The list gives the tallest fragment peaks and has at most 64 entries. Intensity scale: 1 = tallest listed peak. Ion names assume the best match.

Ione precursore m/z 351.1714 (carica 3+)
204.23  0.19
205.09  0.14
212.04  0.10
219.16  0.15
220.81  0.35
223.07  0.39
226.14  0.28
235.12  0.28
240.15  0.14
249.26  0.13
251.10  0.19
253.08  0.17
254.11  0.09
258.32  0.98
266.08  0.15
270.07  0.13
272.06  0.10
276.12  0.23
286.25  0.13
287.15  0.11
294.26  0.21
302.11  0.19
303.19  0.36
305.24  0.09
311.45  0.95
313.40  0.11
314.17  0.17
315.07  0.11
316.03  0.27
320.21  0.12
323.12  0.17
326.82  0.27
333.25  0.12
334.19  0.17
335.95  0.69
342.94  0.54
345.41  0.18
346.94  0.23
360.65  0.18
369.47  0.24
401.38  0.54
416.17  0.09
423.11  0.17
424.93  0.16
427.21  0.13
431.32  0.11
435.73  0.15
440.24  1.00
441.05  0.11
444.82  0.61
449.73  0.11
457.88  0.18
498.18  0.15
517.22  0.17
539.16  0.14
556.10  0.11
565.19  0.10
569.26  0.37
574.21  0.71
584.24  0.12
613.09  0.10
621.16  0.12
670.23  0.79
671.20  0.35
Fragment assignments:
303.19  y2
440.24  y3
220.81  y3^2
569.26  y4
670.23  y5
335.95  y5^2
401.38  y6^2
444.82  y7^2
251.10  b2
223.07  a2
441.05  y3 isotope
671.20  y5 isotope
Top hit: YSMTEHKR
Estimated probability: 0.99
Alternatives: -
PTMs: none
Explained intensity: 35%
Backbone bonds with an ion: 6 of 7
Protein match: NH(3)-dependent NAD(+) synthetase (nadE, P08164)
Precursor neutral mass: 1050.492 Da
Residues the ladder does not order: K7-R8

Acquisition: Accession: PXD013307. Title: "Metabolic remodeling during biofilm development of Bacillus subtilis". The sample derives from Bacillus subtilis subsp. subtilis NCIB 3610 = ATCC 6051 = DSM 10. Sample conditions: strain: NCIB 3610; material: pellicle biofilm cells; time: 28 h. Protease: trypsin. Ion dissociation was performed by HCD. Fragment tolerance: 0.5 m/z.